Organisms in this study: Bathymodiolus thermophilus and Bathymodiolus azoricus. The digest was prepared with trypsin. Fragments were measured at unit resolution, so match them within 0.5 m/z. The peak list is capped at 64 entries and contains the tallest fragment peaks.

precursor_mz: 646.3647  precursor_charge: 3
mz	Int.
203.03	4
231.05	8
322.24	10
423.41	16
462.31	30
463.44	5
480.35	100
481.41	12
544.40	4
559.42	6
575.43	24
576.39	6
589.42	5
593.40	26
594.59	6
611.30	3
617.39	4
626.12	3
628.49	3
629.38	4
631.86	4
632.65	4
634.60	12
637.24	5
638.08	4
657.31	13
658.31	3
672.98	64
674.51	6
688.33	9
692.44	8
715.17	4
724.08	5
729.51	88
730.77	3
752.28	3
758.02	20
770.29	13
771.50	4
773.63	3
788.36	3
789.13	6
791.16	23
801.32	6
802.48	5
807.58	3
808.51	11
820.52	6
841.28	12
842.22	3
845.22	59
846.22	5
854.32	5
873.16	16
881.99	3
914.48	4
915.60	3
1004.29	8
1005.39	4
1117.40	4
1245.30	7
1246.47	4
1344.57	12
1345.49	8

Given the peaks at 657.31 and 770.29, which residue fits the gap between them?
Observed difference: 112.98. Matching residue: leucine or isoleucine (L/I). Residue mass: 113.08.

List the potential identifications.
{"TELEAIIAYLQVLGTFR": "99%"}

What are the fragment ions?
480.35 is y4+, 729.51 is b13++, 672.98 is b12++, 845.22 is y15-H2O++, 462.31 is y4-H2O+, 593.40 is y5+, 575.43 is y10-H2O++ or y5-H2O+, 758.02 is b14++, 873.16 is b16-H2O++, 423.41 is y3+, 657.31 is b6+, 770.29 is b7+, 481.41 is y4+ isotope, 1344.57 is b12+, 841.28 is b8+, 808.51 is b15++, 322.24 is y2+, 688.33 is y12-H2O++, 231.05 is b2+, 1345.49 is b12+ isotope, 692.44 is y6+, 559.42 is b10++, 820.52 is y7+, 594.59 is y5+ isotope, 463.44 is y4-H2O+ isotope, 544.40 is b5+, 1117.40 is b10+, 203.03 is a2+, 881.99 is b16++, 658.31 is b6+ isotope, 842.22 is b8+ isotope